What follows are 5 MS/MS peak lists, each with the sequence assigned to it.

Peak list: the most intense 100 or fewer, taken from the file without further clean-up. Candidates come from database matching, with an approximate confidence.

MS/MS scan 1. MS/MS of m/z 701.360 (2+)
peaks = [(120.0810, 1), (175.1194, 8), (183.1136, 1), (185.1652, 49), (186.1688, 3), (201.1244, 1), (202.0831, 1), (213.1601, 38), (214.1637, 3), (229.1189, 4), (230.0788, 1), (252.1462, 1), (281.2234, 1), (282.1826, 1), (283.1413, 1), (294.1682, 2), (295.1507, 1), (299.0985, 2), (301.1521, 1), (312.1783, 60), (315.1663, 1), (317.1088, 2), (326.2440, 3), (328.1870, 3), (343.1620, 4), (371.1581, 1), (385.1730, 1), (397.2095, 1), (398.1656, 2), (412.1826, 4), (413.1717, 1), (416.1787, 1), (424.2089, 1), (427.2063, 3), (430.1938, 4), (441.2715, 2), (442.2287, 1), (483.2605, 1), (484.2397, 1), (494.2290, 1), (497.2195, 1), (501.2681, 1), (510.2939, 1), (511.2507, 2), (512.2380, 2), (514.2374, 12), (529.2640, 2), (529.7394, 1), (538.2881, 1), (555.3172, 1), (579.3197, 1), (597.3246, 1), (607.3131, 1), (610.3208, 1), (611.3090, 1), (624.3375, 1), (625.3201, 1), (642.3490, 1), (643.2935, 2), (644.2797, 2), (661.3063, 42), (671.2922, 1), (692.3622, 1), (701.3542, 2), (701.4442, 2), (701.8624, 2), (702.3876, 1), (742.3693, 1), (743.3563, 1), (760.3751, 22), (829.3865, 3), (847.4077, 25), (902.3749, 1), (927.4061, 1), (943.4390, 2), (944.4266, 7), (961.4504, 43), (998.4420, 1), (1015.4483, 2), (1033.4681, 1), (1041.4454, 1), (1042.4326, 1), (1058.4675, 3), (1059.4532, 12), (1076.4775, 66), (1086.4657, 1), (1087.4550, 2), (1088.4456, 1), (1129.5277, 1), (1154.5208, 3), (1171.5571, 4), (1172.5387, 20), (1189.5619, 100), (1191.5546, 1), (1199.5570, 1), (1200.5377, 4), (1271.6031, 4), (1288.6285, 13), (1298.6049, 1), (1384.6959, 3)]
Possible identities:
1. IVLDNSVFSDHR 99%
Mods: none
Molecular formula: C61H96N18O20
Matched intensity: 90%
Identified fragments:
- 120.0810: F immonium
- 175.1194: y1
- 185.1652: a2
- 186.1688: a2 iso1
- 201.1244: internal LD-CO
- 202.0831: internal NS
- 213.1601: b2
- 214.1637: b2 iso1
- 229.1189: internal LD
- 230.0788: internal DN
- 283.1413: internal NSV-H2O
- 294.1682: y2-H2O
- 295.1507: y2-NH3
- 299.0985: internal DNS-H2O
- 301.1521: internal NSV
- 312.1783: y2
- 317.1088: internal DNS
- 326.2440: b3
- 328.1870: internal VLD
- 343.1620: internal LDN
- 416.1787: internal DNSV
- 424.2089: y7++
- 427.2063: y3
- 430.1938: internal LDNS
- 441.2715: b4
- 442.2287: internal VLDN
- 514.2374: y4
- 529.7394: y9-H2O++
- 538.2881: b5-NH3
- 555.3172: b5
- 624.3375: b6-H2O
- 625.3201: b6-NH3
- 642.3490: b6
- 643.2935: y5-H2O
- 644.2797: y5-NH3
- 661.3063: y5
- 692.3622: p-H2O++
- 742.3693: y6-H2O
- 760.3751: y6
- 847.4077: y7
- 943.4390: y8-H2O
- 944.4266: y8-NH3
- 961.4504: y8
- 1058.4675: y9-H2O
- 1059.4532: y9-NH3
- 1076.4775: y9
- 1171.5571: y10-H2O
- 1172.5387: y10-NH3
- 1189.5619: y10
- 1271.6031: y11-NH3
- 1288.6285: y11

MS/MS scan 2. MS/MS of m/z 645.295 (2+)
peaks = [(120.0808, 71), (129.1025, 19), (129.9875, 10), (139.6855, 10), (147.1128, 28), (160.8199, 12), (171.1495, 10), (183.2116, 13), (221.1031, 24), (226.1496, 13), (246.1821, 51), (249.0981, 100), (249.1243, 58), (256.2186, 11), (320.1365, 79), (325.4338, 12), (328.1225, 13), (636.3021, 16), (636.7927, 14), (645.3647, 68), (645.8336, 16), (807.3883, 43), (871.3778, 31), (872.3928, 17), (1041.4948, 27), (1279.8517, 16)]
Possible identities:
1. (pyro)-QHAVDYEGM(ox)LK 90%
Mods: cyclisation to pyroglutamate on the N-terminus and oxidation on M9
Molecular formula: C56H84N14O19S
Matched intensity: 45%
Source protein: Splicing factor YJU2 (LOC113508139, A0A7E5X164)
Identified fragments:
- 129.1025: y1-H2O
- 147.1128: y1
- 221.1031: a2
- 249.0981: b2
- 320.1365: b3
- 807.3883: y7-CH4SO
- 871.3778: y7
- 1041.4948: y9

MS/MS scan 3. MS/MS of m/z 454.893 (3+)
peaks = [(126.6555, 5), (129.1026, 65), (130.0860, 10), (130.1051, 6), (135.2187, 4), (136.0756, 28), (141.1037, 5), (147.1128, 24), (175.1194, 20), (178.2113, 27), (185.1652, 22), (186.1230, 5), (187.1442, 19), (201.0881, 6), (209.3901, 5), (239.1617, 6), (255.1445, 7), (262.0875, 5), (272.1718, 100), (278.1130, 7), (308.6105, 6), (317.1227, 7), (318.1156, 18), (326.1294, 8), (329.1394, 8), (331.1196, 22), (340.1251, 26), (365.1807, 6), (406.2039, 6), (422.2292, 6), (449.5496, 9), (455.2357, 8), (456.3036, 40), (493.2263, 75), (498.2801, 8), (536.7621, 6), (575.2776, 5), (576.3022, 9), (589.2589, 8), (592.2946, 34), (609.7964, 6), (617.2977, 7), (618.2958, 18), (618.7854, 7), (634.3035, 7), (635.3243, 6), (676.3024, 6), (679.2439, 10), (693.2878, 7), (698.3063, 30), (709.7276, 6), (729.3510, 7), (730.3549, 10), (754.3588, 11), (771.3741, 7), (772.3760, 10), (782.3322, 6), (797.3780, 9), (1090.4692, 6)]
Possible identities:
1. KYNVEHVSSGDK 90%
Mods: none
Molecular formula: C58H91N17O21
Matched intensity: 33%
Source protein: GTP:AMP phosphotransferase, mitochondrial (LOC113492761, A0A7E5VD64)
Identified fragments:
- 129.1026: y1-H2O
- 130.0860: y1-NH3
- 130.1051: y1-H2O iso1
- 136.0756: Y immonium
- 147.1128: y1
- 365.1807: y7++
- 406.2039: b3
- 493.2263: y5
- 592.2946: y6
- 617.2977: b5-NH3
- 729.3510: y7
- 754.3588: b6-NH3
- 771.3741: b6

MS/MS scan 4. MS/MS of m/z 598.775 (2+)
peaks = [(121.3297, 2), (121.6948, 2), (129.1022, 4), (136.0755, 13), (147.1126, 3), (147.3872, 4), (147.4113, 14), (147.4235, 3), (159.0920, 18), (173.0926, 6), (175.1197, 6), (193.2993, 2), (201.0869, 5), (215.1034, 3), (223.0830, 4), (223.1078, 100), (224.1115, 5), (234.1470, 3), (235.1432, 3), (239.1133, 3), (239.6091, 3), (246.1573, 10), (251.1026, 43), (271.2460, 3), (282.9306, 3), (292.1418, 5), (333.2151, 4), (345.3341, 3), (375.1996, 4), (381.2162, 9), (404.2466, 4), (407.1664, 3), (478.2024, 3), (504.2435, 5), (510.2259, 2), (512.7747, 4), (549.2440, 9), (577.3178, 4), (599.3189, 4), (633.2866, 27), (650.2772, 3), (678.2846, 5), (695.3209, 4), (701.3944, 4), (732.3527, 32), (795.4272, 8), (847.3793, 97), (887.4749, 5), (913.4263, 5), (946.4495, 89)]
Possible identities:
1. SYVDVEEEAR 99%
Mods: none
Molecular formula: C50H77N13O21
Matched intensity: 73%
Source protein: long-chain-fatty-acid--CoA ligase (LOC113493061, A0A7E5VEC6)
Identified fragments:
- 136.0755: Y immonium
- 173.0926: internal EA-CO
- 175.1197: y1
- 201.0869: internal EA
- 215.1034: internal VD
- 223.1078: a2
- 224.1115: a2 iso1
- 246.1573: y2
- 251.1026: b2
- 375.1996: y3
- 504.2435: y4
- 633.2866: y5
- 732.3527: y6
- 847.3793: y7
- 946.4495: y8

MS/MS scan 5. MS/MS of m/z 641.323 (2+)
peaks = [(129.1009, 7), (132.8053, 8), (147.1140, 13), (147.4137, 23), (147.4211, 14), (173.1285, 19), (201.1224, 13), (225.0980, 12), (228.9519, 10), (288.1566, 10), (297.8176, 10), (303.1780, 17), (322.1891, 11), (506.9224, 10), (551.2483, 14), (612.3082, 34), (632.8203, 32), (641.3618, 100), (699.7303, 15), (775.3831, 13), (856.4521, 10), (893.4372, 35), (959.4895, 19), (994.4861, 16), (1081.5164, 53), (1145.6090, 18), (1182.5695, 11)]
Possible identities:
1. VTSTGTALGESMK 99%
Mods: none
Molecular formula: C52H92N14O21S
Matched intensity: 35%
Source protein: Uncharacterized protein LOC113494172 (LOC113494172, A0A7E5VJ06)
Identified fragments:
- 129.1009: y1-H2O
- 147.1140: y1
- 173.1285: a2
- 201.1224: b2
- 288.1566: b3
- 551.2483: y5
- 893.4372: y9
- 994.4861: y10
- 1081.5164: y11
- 1182.5695: y12

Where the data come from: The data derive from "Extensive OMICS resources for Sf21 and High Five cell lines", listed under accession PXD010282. Organisms in this study: Spodoptera frugiperda and Trichoplusia ni. Proteins were proteolysed with trypsin. Charge deconvolution was applied to those fragments whose charge was readable.